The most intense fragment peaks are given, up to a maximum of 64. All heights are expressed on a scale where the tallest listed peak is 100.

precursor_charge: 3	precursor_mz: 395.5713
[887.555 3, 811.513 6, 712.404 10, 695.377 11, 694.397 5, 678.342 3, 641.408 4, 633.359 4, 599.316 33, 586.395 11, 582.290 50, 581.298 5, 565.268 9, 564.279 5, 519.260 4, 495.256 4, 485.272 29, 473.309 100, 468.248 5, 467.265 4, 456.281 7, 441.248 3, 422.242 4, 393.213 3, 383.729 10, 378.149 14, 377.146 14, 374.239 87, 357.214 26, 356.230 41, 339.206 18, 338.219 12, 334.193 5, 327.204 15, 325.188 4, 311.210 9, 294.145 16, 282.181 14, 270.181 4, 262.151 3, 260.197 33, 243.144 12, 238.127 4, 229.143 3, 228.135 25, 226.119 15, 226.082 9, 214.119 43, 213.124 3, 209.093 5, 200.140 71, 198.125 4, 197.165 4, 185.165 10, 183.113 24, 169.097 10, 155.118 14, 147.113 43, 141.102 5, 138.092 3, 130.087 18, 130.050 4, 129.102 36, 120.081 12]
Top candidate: KNIENLVNIK
ID confidence: near certain
PTMs: none; Chemical formula: C52H93N15O16; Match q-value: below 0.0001; Species: Trichoplusia ni; Residues the ladder does not order: K1-N2
Interpreted peaks: y1-H2O 129.10, y1-NH3 130.09, y1 147.11, internal-NI-CO 200.14, internal-VN 214.12, b2-NH3 226.12, internal-NI 228.14, b2 243.14, y2 260.20, internal-NLV 327.20, b3-H2O 338.22, b3-NH3 339.21, b3 356.23, y3-NH3 357.21, y3 374.24, internal-NLVN 441.25, y4-NH3 456.28, b4-H2O 467.27, b4-NH3 468.25, y4 473.31, b4 485.27, b5-H2O 581.30, b5-NH3 582.29, y5 586.40, b5 599.32, b6-H2O 694.40, b6-NH3 695.38, b6 712.40

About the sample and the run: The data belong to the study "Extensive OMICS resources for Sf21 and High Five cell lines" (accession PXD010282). Organisms in this study: Spodoptera frugiperda and Trichoplusia ni. The sample: strain: High Five; material: cells; extract: tryptic peptides, high pH reversed-phase prefractionated; method: MaxQuant Andromeda peak list, HCD FTMS. Protease: trypsin. Peaks come from MaxQuant's processed lists, in which most multiply charged fragments are given as 1+.